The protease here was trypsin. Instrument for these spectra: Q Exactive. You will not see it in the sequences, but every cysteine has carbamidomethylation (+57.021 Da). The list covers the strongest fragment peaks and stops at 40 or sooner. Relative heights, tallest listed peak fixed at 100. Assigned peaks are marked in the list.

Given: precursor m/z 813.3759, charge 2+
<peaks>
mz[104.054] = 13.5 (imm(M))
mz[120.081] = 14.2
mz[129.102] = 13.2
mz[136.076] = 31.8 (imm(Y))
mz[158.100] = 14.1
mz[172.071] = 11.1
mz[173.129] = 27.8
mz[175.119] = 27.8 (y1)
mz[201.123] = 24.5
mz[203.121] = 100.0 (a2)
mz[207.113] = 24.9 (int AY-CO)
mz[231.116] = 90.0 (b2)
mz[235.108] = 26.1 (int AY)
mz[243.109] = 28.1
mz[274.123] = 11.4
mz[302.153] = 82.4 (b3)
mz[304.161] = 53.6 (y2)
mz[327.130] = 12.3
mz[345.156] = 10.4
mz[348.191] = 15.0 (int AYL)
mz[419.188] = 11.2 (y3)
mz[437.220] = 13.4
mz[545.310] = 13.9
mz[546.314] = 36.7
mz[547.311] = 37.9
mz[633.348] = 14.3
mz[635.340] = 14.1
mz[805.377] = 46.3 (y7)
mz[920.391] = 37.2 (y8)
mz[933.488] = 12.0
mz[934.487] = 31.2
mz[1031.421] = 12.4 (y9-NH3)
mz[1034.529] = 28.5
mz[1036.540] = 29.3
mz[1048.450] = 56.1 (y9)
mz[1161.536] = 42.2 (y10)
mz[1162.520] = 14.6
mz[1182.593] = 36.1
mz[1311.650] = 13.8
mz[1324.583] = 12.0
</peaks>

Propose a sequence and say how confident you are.
MVAYLQDSALDDER
Confidence in the match: high, 99%

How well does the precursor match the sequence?
The calculated value is m/z 813.3774, and the resulting error is -1.9 ppm.

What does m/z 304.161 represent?
The signal at m/z 304.161 is annotated y2: the last 2 residues (ER), charge 1+.

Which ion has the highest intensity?
The annotation at m/z 203.121 is a2, which stands for the first 2 residues (MV), charge 1+, minus CO.

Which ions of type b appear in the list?
b2 and b3.